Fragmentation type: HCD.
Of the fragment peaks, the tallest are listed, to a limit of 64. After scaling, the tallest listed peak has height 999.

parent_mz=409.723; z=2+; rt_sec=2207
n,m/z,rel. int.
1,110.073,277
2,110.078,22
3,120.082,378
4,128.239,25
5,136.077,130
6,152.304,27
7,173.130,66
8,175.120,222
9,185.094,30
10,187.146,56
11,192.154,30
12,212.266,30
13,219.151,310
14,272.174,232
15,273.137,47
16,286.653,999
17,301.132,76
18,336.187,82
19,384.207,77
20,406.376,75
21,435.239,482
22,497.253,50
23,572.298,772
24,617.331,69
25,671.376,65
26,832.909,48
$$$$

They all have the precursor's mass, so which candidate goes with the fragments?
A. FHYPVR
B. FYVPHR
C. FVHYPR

C, FVHYPR. A count of matched b and y ions gives 2 for A, 2 for B and 7 for C.

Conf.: 99%
Explained peaks: y1 at 175.12, y2 at 272.17, y3 at 435.24, y4 at 572.30, y4++ at 286.65, y5++ at 336.19, b3 at 384.21, a2 at 219.15, HY-CO internal at 273.14, HY internal at 301.13, VHYP internal at 497.25, imm(H) at 110.07, imm(F) at 120.08, imm(Y) at 136.08